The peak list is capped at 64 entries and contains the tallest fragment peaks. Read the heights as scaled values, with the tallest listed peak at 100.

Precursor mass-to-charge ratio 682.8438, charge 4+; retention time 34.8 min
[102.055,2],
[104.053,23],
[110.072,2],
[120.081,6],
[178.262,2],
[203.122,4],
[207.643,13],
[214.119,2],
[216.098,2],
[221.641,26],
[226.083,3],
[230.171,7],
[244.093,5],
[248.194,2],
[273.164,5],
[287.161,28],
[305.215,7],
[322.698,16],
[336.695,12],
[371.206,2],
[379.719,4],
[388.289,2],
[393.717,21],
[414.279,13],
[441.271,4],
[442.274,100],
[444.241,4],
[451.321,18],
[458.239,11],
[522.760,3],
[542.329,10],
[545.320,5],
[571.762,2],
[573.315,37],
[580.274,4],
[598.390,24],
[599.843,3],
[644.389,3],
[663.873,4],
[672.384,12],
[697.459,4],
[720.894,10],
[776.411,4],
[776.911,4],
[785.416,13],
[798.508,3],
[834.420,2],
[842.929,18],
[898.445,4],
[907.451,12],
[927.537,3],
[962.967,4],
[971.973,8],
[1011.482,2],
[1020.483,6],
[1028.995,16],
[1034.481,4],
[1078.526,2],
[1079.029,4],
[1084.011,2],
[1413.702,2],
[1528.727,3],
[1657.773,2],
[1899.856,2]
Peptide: [+304.2071]-HMVNEEDENQDRETVFK[+304.2071] (prob. 99%)
Chemical formula: C103[13C]14H184N28[15N]4O40S
Calculated monoisotopic mass: 2727.3419 Da
Bond coverage: 15 of 16
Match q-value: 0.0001
Taxon: Mus musculus
Ions assigned: b1 at 442.274; b2 at 573.315; b2^2 at 287.161; b1^2 at 221.641; y2 at 598.390; imm(M) at 104.053; b4^2 at 393.717; y1 at 451.321; y11^2 at 842.929; y14^2 at 1028.995; y10^2 at 785.416; a1 at 414.279; b3 at 672.384; y12^2 at 907.451; b3^2 at 336.695; b5^2 at 458.239; y9^2 at 720.894; y6^2 at 542.329; y13^2 at 971.973; whole tag at 305.215; imm(F) at 120.081; y14-NH3^2 at 1020.483; a2 at 545.320; NE internal at 244.093; y10-H2O^2 iso1 at 776.911; b7^2 at 580.274; y3 at 697.459; y15^2 iso1 at 1079.029; y13-H2O^2 at 962.967; b5-NH3 at 898.445; y10-H2O^2 at 776.411; y8^2 at 663.873; b6^2 at 522.760; NE-H2O internal at 226.083; y7^2 at 599.843; y4 at 798.508; a3 at 644.389; y15^2 at 1078.526; VN internal at 214.119; NE-CO internal at 216.098; y11-NH3^2 at 834.420; b7-NH3^2 at 571.762; imm(E) at 102.055; imm(H) at 110.072

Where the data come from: Organism: Mus musculus. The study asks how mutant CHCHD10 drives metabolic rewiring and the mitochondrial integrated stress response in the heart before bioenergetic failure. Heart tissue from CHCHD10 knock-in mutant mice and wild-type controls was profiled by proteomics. Sample details: material: heart. The proteins underwent trypsin digestion. MS/MS on Orbitrap Fusion Lumos, fragmentation by HCD.